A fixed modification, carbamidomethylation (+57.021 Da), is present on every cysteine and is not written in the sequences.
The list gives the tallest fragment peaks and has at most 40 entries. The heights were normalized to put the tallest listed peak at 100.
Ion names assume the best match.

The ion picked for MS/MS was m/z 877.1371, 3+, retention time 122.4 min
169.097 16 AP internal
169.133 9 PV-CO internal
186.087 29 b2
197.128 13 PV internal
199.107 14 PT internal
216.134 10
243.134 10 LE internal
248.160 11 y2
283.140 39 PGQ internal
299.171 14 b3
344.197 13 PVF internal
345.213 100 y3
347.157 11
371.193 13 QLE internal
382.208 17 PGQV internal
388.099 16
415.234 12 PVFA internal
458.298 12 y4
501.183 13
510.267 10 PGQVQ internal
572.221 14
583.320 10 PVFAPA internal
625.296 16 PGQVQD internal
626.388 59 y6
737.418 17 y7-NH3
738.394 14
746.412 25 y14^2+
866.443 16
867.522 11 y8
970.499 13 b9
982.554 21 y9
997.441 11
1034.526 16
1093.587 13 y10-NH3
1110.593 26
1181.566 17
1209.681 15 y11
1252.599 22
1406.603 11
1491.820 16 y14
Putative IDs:
1. GQLEQPVFAPAPGQVQDIQPALPTK, near certain
Chemical formula: C119H189N31O36
Precursor mass error: -0.6 ppm
Intensity explained: 74%
Backbone bonds with an ion: 11 of 24
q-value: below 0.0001
From protein: Involucrin (IVL, P07476)
Order taken from the database: G1-Q2, E4-A9, P10-A11, P12-Q14, V15-Q16, I18-Q19, P20-A21, T24-K25

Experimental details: Sample source (organism): Homo sapiens. Proteolysis was carried out with trypsin. The measurements used Orbitrap Fusion Lumos as the mass spectrometer and HCD for fragmentation.